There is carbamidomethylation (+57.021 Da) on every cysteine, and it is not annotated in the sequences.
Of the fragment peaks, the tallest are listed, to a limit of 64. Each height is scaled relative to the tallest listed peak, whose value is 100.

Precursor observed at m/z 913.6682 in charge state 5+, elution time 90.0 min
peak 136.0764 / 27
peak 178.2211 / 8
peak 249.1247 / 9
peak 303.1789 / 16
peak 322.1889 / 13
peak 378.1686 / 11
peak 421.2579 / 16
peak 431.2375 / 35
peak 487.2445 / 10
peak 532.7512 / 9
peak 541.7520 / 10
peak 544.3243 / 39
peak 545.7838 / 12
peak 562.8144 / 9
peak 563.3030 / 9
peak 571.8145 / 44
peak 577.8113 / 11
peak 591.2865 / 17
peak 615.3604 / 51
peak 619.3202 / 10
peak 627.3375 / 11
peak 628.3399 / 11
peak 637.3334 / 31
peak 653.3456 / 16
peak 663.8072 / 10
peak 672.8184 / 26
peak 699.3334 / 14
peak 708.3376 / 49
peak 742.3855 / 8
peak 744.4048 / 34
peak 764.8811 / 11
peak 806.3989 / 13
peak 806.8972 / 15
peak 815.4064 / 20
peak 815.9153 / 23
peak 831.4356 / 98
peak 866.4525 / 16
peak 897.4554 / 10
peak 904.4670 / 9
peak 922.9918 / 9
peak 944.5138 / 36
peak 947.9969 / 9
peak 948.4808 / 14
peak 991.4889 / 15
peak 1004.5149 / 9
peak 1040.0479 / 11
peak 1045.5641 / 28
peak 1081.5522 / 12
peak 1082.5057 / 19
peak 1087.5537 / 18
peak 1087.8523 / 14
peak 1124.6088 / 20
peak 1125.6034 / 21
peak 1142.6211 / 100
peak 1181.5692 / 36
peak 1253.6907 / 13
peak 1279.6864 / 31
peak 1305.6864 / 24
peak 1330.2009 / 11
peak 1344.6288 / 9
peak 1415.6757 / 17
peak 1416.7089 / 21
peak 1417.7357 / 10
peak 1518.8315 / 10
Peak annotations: y2 = 303.1789 | y3 = 431.2375 | y4 = 544.3243 | y5 = 615.3604 | y6 = 744.4048 | y7 = 831.4356 | y8 = 944.5138 | y9 = 1045.5641 | y10 = 1142.6211 | y10++ = 571.8145 | y11 = 1305.6864 | y11++ = 653.3456 | y22++ = 1279.6864 | y23++ = 1330.2009 | b3 = 322.1889 | b4 = 421.2579 | b6 = 637.3334 | b10 = 1082.5057 | b10++ = 541.7520 | b11 = 1181.5692 | b11++ = 591.2865 | b12 = 1344.6288 | b12++ = 672.8184 | b13 = 1415.6757 | b13++ = 708.3376 | b14++ = 764.8811 | b15++ = 815.4064 | y10-H2O = 1124.6088 | y10-NH3 = 1125.6034 | y10-H2O++ = 562.8144 | y10-NH3++ = 563.3030 | b6-H2O = 619.3202 | b10-H2O++ = 532.7512 | b12-H2O++ = 663.8072 | b13-H2O++ = 699.3334 | b15-H2O++ = 806.3989 | int. TF = 249.1247 | int. TFE = 378.1686 | imm Y = 136.0764 | b15-H2O++ 13C = 806.8972 | b15++ 13C = 815.9153
Match: LAHVSEPSTCVYALTFETPLVCHPHSLLVYPTLSEALQQR - firm, 99%
Elemental formula: C205H319N53O61S2
Monoisotopic mass: 4563.2930 Da
Matched intensity: 79%
Backbone bonds with an ion: 21 of 39
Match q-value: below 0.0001
Protein match: N-acetylglucosamine-1-phosphotransferase subunit gamma (Gnptg, Q6S5C2)
Position in protein: 148-187
Taxon: Mus musculus
Measured neutral mass: 4563.305 Da

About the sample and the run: Sample source (organism): Mus musculus. Recorded for this sample: strain: MIN6; material: small extracellular vesicles from beta cells. Proteolysis was carried out with trypsin. Instrument = Orbitrap Fusion Lumos; fragmentation = HCD.